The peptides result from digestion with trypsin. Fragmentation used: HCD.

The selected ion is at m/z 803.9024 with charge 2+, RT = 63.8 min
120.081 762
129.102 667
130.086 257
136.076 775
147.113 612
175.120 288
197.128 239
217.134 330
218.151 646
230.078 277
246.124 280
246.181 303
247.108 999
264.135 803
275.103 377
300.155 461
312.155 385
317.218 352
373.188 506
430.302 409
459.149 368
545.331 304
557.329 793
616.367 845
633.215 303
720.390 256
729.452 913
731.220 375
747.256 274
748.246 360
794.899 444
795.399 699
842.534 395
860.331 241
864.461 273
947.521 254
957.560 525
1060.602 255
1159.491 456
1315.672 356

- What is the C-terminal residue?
  Lysine (K)

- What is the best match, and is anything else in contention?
  QYDNEDIIADLVAK [99%]

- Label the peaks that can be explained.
  y1-H2O at 129.102; y1-NH3 at 130.086; imm. Y at 136.076; y1 at 147.113; y2 at 218.151; int. DN at 230.078; a2 at 264.135; b2-NH3 at 275.103; int. IAD at 300.155; y3 at 317.218; y4 at 430.302; y5 at 545.331; y6 at 616.367; b5-NH3 at 633.215; y7 at 729.452; b6-H2O at 747.256; b6-NH3 at 748.246; p-H2O++ at 794.899; p-H2O++ isotope at 795.399; y8 at 842.534; y9 at 957.560; b10-H2O at 1159.491; y12 at 1315.672